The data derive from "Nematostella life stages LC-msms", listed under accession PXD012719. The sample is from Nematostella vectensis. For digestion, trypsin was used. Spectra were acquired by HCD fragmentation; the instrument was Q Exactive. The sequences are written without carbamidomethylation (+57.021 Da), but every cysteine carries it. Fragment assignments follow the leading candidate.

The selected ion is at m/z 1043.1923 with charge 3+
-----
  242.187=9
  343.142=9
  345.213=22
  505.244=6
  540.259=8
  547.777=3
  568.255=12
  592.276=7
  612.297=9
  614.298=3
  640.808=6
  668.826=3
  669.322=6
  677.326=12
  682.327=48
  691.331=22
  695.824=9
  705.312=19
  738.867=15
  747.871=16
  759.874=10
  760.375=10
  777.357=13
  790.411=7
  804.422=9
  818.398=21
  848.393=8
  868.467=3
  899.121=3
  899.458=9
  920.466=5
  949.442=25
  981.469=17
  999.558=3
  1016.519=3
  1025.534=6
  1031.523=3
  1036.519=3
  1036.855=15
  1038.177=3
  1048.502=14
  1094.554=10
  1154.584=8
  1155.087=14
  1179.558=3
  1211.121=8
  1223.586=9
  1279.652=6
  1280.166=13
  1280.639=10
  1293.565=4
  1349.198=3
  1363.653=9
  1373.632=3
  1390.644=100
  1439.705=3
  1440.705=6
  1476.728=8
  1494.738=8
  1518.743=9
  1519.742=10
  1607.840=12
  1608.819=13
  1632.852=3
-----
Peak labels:
  345.213 y3 +PTK
  505.244 y4 +C
  592.276 y5 +S
  777.357 y7 +GQ
  848.393 y8 +A
  949.442 y9 +T
  1048.502 y10 +V
  1179.558 y11 +M
  1390.644 y13 +PN
  695.824 y13²⁺
  1518.743 y14 +K
  759.874 y14²⁺
  1016.519 y19²⁺
  1154.584 y21²⁺ +YL
  1211.121 y22²⁺ +I
  1279.652 y23²⁺ +H
  568.255 b5
  705.312 b6 +H
  818.398 b7 +I
  981.469 b8 +Y
  1094.554 b9 +L
  547.777 b9²⁺
  1223.586 b10 +E
  612.297 b10²⁺
  640.808 b11²⁺ +G
  691.331 b12²⁺ +T
  1494.738 b13 +L
  747.871 b13²⁺
  1607.840 b14 +L
  804.422 b14²⁺
  868.467 b15²⁺ +K
  1439.705 b26²⁺
  1373.632 y13-NH3
  1363.653 b12-H2O
  682.327 b12-H2O²⁺
  1476.728 b13-H2O
  738.867 b13-H2O²⁺
  540.259 a5
  1036.519 precursor-H2O³⁺
  1036.855 precursor-NH3³⁺
  242.187 LK internal
  343.142 PNM internal
  614.298 PNMVTA internal
  760.375 y14²⁺ isotope
  1155.087 y21²⁺ isotope
  1519.742 y14 isotope
Peptide candidates: {"ALMDHHIYLEGTLLKPNMVTAGQSCPTK selected as M+2": "99%"}
Calculated monoisotopic mass: 3124.5508 Da; Intensity explained: 84%; Bond coverage: 20 of 27; From protein: Fructose-bisphosphate aldolase (NEMVEDRAFT_v1g244812, A7SF13); Neutral mass: 3126.555 Da (M+2 peak); Stretches of unproven order: A1-H5, P16-N17, G22-Q23, T27-K28